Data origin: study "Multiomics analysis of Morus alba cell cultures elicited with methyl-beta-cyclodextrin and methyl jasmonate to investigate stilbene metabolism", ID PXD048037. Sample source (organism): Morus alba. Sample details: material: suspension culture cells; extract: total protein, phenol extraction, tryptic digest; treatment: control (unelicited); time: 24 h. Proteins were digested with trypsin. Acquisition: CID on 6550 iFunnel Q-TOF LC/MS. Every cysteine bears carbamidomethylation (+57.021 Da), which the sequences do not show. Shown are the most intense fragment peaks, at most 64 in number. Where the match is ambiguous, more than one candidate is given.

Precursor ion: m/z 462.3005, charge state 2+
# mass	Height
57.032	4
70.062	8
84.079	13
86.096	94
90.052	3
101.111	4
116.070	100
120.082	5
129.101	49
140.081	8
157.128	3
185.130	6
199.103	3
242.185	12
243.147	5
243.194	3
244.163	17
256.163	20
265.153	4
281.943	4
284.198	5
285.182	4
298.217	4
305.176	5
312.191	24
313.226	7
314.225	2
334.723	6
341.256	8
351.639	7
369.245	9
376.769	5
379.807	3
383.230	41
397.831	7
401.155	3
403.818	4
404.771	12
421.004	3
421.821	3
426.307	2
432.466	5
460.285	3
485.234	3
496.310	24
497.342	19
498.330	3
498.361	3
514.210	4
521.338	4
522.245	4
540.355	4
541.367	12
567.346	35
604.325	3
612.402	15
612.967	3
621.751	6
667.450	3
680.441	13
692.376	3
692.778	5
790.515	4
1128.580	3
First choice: [+27.9949]-IGLALALKP
Match confidence: moderate, 80%
Close rivals: [+27.9949]-LGLALALKP, very low, 10%
Measured neutral mass: 922.586 Da
Ion assignments under the best match: 84.079 -> imm. K-NH3; 86.096 -> imm. L/I; 116.070 -> y1; 199.103 -> b2; 242.185 -> int(LK); 244.163 -> y2; 256.163 -> int(ALA); 284.198 -> a3; 312.191 -> b3; 369.245 -> int(LALA); 383.230 -> b4; 404.771 -> b8^2+; 426.307 -> int(LALK); 496.310 -> b5; 541.367 -> y5; 567.346 -> b6; 612.402 -> y6; 680.441 -> b7; 790.515 -> b8-H2O